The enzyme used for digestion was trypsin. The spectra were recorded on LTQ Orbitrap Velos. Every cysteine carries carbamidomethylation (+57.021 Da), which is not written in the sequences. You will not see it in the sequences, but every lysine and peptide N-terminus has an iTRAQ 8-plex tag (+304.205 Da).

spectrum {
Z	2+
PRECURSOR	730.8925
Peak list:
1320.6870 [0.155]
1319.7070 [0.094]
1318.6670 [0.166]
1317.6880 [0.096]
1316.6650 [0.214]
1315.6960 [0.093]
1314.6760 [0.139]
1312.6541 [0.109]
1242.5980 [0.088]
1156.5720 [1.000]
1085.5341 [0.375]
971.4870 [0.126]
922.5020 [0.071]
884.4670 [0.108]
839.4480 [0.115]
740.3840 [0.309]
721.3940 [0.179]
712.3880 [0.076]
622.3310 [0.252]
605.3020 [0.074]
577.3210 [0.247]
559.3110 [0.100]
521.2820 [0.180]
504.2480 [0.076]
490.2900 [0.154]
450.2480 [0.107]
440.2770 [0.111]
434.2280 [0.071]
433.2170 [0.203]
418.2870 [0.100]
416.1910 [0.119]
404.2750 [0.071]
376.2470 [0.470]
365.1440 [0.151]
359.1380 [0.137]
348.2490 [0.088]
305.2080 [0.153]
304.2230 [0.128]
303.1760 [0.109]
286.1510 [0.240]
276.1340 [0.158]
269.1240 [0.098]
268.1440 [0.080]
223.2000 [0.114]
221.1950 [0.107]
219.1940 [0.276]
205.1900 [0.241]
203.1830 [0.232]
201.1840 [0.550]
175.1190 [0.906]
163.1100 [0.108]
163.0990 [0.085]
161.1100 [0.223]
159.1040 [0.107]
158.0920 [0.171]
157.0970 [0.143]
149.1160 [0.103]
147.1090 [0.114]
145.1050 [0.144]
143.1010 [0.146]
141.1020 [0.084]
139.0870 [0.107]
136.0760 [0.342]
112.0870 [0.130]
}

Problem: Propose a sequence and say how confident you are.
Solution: ANSYVTAFQR
Reliability: 99%

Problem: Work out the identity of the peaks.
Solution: y1 at 175.1190, y2 at 303.1760, y3 at 450.2480, y4 at 521.2820, y5 at 622.3310, y6 at 721.3940, y7 at 884.4670, y8 at 971.4870, y9 at 1085.5341, b1 at 376.2470, b2 at 490.2900, b3 at 577.3210, b4 at 740.3840, b5 at 839.4480, y1-NH3 at 158.0920, y2-NH3 at 286.1510, y3-NH3 at 433.2170, y4-NH3 at 504.2480, y5-NH3 at 605.3020, b3-H2O at 559.3110, b6-H2O at 922.5020, a1 at 348.2490, a4 at 712.3880, internal FQ at 276.1340, internal NSY at 365.1440, immonium R-NH3 at 112.0870, immonium Y at 136.0760

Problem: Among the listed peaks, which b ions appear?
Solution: b1, b2, b3, b4 and b5.

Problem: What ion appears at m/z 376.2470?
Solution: The ion at m/z 376.2470 is b1, corresponding to the first residue (A), charge 1+.

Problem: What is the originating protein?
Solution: Tim44-like domain-containing protein (PTTT1_LOCUS48308, A0A8J9SW38), residues 41 to 50.

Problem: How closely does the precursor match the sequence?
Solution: The deviation from the calculated m/z of 730.8936 is -1.5 ppm.